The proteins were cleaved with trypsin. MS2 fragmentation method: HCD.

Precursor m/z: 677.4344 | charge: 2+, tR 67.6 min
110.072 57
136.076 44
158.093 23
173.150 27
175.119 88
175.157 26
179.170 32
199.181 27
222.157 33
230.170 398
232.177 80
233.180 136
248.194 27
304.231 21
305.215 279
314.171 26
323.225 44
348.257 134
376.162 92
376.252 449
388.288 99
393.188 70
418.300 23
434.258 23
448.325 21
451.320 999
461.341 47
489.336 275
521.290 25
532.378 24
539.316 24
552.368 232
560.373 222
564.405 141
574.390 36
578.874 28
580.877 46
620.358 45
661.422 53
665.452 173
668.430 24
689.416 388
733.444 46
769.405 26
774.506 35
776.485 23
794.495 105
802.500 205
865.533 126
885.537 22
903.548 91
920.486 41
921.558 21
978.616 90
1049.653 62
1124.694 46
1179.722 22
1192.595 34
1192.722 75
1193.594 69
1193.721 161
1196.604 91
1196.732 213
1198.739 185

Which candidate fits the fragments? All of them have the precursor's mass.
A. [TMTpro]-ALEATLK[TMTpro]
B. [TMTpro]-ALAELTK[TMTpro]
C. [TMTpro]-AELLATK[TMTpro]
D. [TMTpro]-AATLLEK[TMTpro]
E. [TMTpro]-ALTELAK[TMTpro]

Option B.

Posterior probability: 0.99
Fragment matches: {"451.320": "y1", "552.368": "y2", "665.452": "y3", "794.495": "y4", "865.533": "y5", "978.616": "y6", "376.252": "b1", "489.336": "b2", "560.373": "b3", "689.416": "b4", "802.500": "b5", "903.548": "b6", "776.485": "y4-H2O", "885.537": "b6-H2O", "348.257": "a1", "461.341": "a2", "532.378": "a3", "661.422": "a4", "774.506": "a5", "668.430": "precursor-H2O²⁺", "314.171": "internal-LAE", "305.215": "intact tag"}